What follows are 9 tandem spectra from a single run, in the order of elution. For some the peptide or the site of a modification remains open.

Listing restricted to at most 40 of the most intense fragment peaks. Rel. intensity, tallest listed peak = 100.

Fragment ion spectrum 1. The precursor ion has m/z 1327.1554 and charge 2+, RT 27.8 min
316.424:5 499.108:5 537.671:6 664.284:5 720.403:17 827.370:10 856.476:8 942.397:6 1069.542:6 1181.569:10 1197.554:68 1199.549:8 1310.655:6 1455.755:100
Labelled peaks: no ion series assigned
Proposed sequence: no peptide assigned

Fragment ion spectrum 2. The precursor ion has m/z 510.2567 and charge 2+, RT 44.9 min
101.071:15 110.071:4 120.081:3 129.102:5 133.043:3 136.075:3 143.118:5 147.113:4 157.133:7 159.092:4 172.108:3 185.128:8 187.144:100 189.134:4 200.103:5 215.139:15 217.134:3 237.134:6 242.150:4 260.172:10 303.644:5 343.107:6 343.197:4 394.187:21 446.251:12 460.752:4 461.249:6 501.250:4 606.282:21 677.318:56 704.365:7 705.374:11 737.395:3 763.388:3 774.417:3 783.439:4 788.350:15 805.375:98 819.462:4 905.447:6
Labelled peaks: 189.134 (y1+ +R[Methyl]), 260.172 (y2+ +A), 446.251 (y3+ +W), 606.282 (y4+ +C[Carbamidomethyl]), 303.644 (y4++), 677.318 (y5+ +A), 805.375 (y6+ +Q), 215.139 (b2+ +TL), 343.197 (b3+ +Q), 172.108 (y1-NH3+), 788.350 (y6-NH3+), 187.144 (a2+), 501.250 (precursor-H2O++), 200.103 (internal-QA), 242.150 (internal-LQ), 101.071 (imm Q), 133.043 (imm C(cam)), 159.092 (imm W)
Proposed sequence: TLQAC[Carbamidomethyl]WAR[Methyl]
Posterior probability: 90%
Monoisotopic mass: 1018.5018 Da | Backbone bonds with an ion: 6 of 7 | Protein: Retinol dehydrogenase 5 (RDH5, Q92781) | Position in protein: 221-228

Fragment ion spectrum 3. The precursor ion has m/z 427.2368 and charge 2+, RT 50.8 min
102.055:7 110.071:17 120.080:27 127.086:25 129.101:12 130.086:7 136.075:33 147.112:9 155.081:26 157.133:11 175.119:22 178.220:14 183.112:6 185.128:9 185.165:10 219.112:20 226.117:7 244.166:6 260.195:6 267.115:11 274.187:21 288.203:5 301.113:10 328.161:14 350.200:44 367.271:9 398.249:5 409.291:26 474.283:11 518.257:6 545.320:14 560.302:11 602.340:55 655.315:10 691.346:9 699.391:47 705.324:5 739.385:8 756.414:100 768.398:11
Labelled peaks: 175.119 (y1+ +R), 288.203 (y2+ +L), 474.283 (y3+ +W), 545.320 (y4+ +A), 602.340 (y5+ +G), 699.391 (y6+ +P), 350.200 (y6++), 756.414 (y7+ +G), 155.081 (b2+ +PG), 739.385 (y7-NH3+), 127.086 (a2+), 226.117 (internal-PGA)
Proposed sequence: PGPGAWLR
Posterior probability: 99%
Monoisotopic mass: 852.4606 Da | Backbone bonds with an ion: 7 of 7 | Protein: GDH/6PGL endoplasmic bifunctional protein (H6PD, O95479) | Position in protein: 162-169

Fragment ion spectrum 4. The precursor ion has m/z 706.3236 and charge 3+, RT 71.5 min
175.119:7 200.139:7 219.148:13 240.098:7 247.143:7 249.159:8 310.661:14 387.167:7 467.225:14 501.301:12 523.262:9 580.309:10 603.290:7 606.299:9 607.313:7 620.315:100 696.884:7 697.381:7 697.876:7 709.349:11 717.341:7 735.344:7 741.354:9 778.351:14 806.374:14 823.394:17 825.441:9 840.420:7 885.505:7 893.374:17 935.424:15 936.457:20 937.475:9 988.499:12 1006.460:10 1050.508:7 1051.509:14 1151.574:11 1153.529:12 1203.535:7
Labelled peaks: 175.119 (y1+ +R), 523.262 (y4+ +GQY), 620.315 (y5+ +P), 310.661 (y5++), 735.344 (y6+ +D), 806.374 (y7+ +A), 935.424 (y8+ +E), 467.225 (b4+), 580.309 (b5+ +I), 709.349 (b6+ +E), 823.394 (b7+ +N), 1051.509 (b9+ +LN[Deamidated]), 603.290 (y5-NH3+), 1006.460 (y17-H2O++)
Proposed sequence: SELHIENLN[Deamidated]MEADPGQYR
Posterior probability: 80%
Close rivals: SELHIEN[Deamidated]LNMEADPGQYR 10%
Protein: Basigin (BSG, P35613) | Position in protein: 283-300

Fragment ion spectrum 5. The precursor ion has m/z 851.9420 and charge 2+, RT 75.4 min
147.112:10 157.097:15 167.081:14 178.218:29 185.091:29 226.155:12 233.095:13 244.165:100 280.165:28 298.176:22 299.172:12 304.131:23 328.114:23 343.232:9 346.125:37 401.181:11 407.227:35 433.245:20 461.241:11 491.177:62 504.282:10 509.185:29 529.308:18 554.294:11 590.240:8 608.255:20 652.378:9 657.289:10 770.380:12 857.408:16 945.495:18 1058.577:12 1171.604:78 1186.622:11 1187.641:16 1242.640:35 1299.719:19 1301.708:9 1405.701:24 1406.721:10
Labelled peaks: 147.112 (y1+ +K), 652.378 (y6+), 1171.604 (y11+), 1242.640 (y12+ +A), 1405.701 (y13+ +Y), 185.091 (b2+ +PS), 298.176 (b3+ +I), 461.241 (b4+ +Y), 167.081 (b2-H2O+), 280.165 (b3-H2O+), 157.097 (a2+), 433.245 (a4+)
Proposed sequence: PSIYAPSTYAHLSPAK
Posterior probability: 80%
Close rivals: PSIYAPSTYAHLSAPK 10%

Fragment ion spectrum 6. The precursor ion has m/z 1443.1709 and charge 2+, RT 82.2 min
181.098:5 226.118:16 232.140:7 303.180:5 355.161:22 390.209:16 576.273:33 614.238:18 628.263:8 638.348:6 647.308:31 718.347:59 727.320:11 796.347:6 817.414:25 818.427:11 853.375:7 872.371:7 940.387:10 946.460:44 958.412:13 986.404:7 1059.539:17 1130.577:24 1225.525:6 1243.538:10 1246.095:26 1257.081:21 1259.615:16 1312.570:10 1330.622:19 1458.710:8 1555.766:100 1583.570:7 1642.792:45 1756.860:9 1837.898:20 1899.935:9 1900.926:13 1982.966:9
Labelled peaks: 232.140 (y2+ +GR), 303.180 (y3+ +A), 390.209 (y4+ +S), 576.273 (y6+ +GE), 647.308 (y7+ +A), 718.347 (y8+ +A), 817.414 (y9+ +V), 946.460 (y10+ +E), 1059.539 (y11+ +I), 1130.577 (y12+ +A), 1259.615 (y13+ +E), 1458.710 (y15+ +QA), 1555.766 (y16+ +P), 1642.792 (y17+ +S), 1899.935 (y20+ +GSL), 1257.081 (y26++), 727.320 (b7+), 986.404 (b10+ +SGD), 1243.538 (b13+ +GSL), 226.118 (b3-H2O+), 355.161 (b4-H2O+), 796.347 (b8-H2O+), 853.375 (b9-H2O+), 1225.525 (b13-H2O+), 1312.570 (b14-H2O+), 958.412 (a10+), 614.238 (internal-PQQ[Deamidated]SGD), 1900.926 (y20+ isotope)
Proposed sequence: VSGEPQQ[Deamidated]SGDGSLSPQAEAIEVAAGESAGR
Posterior probability: 50%
Close rivals: VSGEPQ[Deamidated]QSGDGSLSPQAEAIEVAAGESAGR 45%
Protein: Chloride intracellular channel protein 6 (CLIC6, Q96NY7) | Position in protein: 292-321

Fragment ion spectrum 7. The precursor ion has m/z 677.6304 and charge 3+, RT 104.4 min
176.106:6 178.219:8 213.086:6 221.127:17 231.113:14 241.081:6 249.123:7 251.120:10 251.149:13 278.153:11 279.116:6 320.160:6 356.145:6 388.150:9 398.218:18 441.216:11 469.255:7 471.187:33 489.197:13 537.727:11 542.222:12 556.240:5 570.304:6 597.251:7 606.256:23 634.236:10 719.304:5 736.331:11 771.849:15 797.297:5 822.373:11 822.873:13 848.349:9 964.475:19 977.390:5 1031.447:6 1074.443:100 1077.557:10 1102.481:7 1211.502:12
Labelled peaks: 278.153 (y2+ +MK), 441.216 (y3+ +Y), 556.240 (y4+ +D), 719.304 (y5+ +Y), 848.349 (y6+ +E), 977.390 (y7+ +E), 1074.443 (y8+ +P), 537.727 (y8++), 1211.502 (y9+ +H), 606.256 (y9++), 736.331 (y11++ +FL), 771.849 (y12++ +A), 822.373 (y13++ +T), 241.081 (b2+ +[Glu->pyro-Glu]-EE), 388.150 (b3+ +F), 489.197 (b4+ +T), 597.251 (y9-H2O++), 471.187 (b4-H2O+), 542.222 (b5-H2O+), 213.086 (a2+), 221.127 (internal-FT-CO), 231.113 (internal-FT-H2O), 249.123 (internal-FT), 251.149 (internal-LH), 320.160 (internal-FTA), 356.145 (internal-PEE), 398.218 (internal-FLH), 469.255 (internal-AFLH), 634.236 (internal-PEEYD), 797.297 (internal-PEEYDY), 822.873 (y13++ isotope)
Proposed sequence: [Glu->pyro-Glu]-EEFTAFLHPEEYDYMK
Posterior probability: 75%
Close rivals: something unlisted 25%

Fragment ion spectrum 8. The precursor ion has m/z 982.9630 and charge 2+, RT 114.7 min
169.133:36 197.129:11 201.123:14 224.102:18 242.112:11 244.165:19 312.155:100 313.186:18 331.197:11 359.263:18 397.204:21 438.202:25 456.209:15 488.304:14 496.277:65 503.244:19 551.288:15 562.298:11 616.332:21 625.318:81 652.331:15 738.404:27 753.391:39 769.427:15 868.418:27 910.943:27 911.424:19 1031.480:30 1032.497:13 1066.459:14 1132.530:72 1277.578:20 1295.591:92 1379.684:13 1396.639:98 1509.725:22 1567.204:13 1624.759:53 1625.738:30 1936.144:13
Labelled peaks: 244.165 (y2+ +PK), 331.197 (y3+ +S), 503.244 (y5+ +GD), 616.332 (y6+ +L), 753.391 (y7+ +H), 868.418 (y8+ +D), 1031.480 (y9+ +Y), 1132.530 (y10+ +T), 1295.591 (y11+ +Y), 1396.639 (y12+ +T), 1509.725 (y13+ +L), 1624.759 (y14+ +D), 910.943 (y16++ +PV), 242.112 (b3+ +GSP), 456.209 (b5+ +VD), 313.186 (y3-H2O+), 1277.578 (y11-H2O+), 224.102 (b3-H2O+), 438.202 (b5-H2O+), 551.288 (b6-H2O+), 652.331 (b7-H2O+), 169.133 (internal-PV-CO), 197.129 (internal-PV), 312.155 (internal-PVD)
Proposed sequence: GSPVDLTYTYDHLGDSPK
Posterior probability: 99%
Monoisotopic mass: 1963.9163 Da | Backbone bonds with an ion: 14 of 17 | Protein: NADH-ubiquinone oxidoreductase 75 kDa subunit, mitochondrial (NDUFS1, P28331) | Position in protein: 433-450

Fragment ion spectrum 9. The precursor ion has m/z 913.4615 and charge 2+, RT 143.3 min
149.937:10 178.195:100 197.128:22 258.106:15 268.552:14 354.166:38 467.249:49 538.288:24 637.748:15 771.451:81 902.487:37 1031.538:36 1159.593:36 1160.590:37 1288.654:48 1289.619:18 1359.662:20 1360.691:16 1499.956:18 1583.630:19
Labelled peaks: 771.451 (y7+), 902.487 (y8+ +M), 1031.538 (y9+ +E), 1159.593 (y10+ +Q), 1288.654 (y11+ +E), 1359.662 (y12+ +A), 354.166 (b3+ +[Glu->pyro-Glu]-EIE), 467.249 (b4+ +I), 538.288 (b5+ +A), 197.128 (a2+), 258.106 (internal-EQ), 1160.590 (y10+ isotope)
Proposed sequence: [Glu->pyro-Glu]-EIEIAEQEMPALMALR
Posterior probability: 40%
Close rivals: something unlisted 60%

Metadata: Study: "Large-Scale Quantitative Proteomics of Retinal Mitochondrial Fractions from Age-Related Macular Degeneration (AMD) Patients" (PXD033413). Origin (species): Homo sapiens. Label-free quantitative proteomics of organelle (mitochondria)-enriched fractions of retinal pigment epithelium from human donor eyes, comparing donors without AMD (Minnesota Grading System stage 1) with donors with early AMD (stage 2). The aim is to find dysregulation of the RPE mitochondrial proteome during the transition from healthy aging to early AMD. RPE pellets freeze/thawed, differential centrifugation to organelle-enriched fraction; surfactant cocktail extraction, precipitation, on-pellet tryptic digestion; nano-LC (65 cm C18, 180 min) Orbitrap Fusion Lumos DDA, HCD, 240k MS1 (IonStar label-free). The proteins were cleaved with trypsin. The instrument was Orbitrap Fusion Lumos.